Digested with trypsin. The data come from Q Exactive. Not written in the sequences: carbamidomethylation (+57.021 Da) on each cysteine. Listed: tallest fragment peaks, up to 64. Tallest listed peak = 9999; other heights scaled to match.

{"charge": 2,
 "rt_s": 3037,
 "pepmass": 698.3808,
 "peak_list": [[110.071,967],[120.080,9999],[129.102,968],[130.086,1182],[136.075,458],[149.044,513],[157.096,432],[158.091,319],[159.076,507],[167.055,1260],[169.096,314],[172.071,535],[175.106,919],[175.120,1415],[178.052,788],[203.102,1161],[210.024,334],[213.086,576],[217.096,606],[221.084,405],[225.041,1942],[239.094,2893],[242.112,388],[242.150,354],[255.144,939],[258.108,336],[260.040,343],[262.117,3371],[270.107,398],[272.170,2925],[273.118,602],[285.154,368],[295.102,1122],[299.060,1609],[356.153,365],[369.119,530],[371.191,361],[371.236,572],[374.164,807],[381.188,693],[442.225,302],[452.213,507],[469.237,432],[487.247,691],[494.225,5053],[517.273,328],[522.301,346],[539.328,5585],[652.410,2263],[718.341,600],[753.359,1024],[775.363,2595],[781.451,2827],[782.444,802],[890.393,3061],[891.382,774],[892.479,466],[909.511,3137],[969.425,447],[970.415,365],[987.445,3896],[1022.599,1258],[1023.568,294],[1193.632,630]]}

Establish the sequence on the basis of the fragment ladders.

In neutral form, the 2+ precursor at m/z 698.3808 has a mass of 1394.747 Da.

Start at 19.018 (water plus a proton) and follow the y series from the C-terminus:
y1 175.120: +156.102 = R
y2 272.170: +97.050 = P
y3 371.236: +99.066 = V
y5 539.328: +168.092 = possibly A + P
y6 652.410: +113.082 = L/I
y7 781.451: +129.041 = E
y8 909.511: +128.060 = Q
y9 1022.599: +113.088 = L/I
From: last y ion; to: whole peptide (MH+); difference: 373.16 = a stretch that the mass alone does not identify

The b series goes from the N-terminus, and its starting value is a proton (1.007):
b2 203.102: +202.095 = possibly A + M, or T + T
b4 374.164: +171.062 = possibly G + N
b5 487.247: +113.083 = L/I

Partial sequence: [gap 202.095][gap 171.062]LQEL[gap 168.092]VPR. Read L as L or I.

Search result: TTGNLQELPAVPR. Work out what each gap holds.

TT weighs 202.095, for the gap of 202.095.
GN weighs 171.064, for the gap of 171.062.
PA weighs 168.090, for the gap of 168.092.
Total: 1394.752 Da calculated, 1394.747 Da from the precursor.

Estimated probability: 99%
Ion assignments: y1 at 175.120; y2 at 272.170; y3 at 371.236; y5 at 539.328; y6 at 652.410; y7 at 781.451; y8 at 909.511; y9 at 1022.599; b2 at 203.102; b4 at 374.164; b5 at 487.247; y1-NH3 at 158.091; y2-NH3 at 255.144; y5-NH3 at 522.301; y8-NH3 at 892.479; b3-H2O at 242.112; b4-H2O at 356.153; b5-H2O at 469.237; a2 at 175.106; int. TGN at 273.118; int. GNL at 285.154; int. LQE at 371.191